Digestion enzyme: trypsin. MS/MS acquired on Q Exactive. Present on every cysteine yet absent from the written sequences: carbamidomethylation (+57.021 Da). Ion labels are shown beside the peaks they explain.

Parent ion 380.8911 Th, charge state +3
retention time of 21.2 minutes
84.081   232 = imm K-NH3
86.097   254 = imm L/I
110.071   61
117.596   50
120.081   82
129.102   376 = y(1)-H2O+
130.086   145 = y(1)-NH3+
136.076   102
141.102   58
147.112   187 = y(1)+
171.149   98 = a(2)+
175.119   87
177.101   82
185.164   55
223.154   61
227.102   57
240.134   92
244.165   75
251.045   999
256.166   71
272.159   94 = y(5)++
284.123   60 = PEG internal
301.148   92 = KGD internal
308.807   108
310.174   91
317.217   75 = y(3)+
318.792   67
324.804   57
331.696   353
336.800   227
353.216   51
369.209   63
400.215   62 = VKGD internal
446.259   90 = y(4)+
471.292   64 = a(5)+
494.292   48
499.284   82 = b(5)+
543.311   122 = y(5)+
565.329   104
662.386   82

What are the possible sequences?
VVKGDVPEGLK
Estimated confidence: 99%

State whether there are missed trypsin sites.
Missed cleavage count: 1; located after K3.

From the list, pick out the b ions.
b5.

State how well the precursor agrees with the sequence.
With a calculated m/z of 380.8923, the error comes to -3.1 ppm.

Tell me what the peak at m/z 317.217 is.
Peak m/z 317.217 -> y(3)+: the last 3 residues (GLK), charge 1+.